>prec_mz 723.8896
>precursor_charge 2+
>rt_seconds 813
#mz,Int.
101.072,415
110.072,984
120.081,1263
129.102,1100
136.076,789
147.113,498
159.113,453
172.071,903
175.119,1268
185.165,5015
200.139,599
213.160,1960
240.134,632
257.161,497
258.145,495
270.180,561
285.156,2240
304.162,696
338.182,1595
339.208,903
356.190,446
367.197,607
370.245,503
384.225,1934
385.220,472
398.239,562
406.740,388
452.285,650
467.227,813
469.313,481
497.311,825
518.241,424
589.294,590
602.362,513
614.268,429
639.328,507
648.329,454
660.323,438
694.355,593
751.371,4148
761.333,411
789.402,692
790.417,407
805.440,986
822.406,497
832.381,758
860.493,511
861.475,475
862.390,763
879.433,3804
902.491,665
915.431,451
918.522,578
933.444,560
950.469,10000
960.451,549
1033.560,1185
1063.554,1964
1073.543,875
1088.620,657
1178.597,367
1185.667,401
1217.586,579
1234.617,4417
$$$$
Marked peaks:
Q immonium 101.072
Y immonium 136.076
int GN 172.071
y1 175.119
a2 185.165
b2 213.160
b3 270.180
int IGN 285.156
y2 338.182
b4-NH3 367.197
b4 384.225
int IGNI 398.239
y3 467.227
a5 469.313
b5 497.311
y5 694.355
y6 751.371
y7 879.433
y8-NH3 933.444
y8 950.469
y9 1063.554
y11-NH3 1217.586
y11 1234.617
First choice: VIGNIAQGNIEYR
Certainty: 0.99
Modifications: none
Precursor mass error: +1.4 ppm
Bonds covered: 10 of 12
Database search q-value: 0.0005
Order not shown by the fragments: V1-I2, N9-I10

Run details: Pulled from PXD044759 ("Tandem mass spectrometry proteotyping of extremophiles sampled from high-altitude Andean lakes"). Recorded for this sample: organism: unclassified Chromatiaceae bacterium; strain: isolate SS13; material: cells. Enzymatic digestion was performed using trypsin. Measurements were performed with Q Exactive HF as the instrument.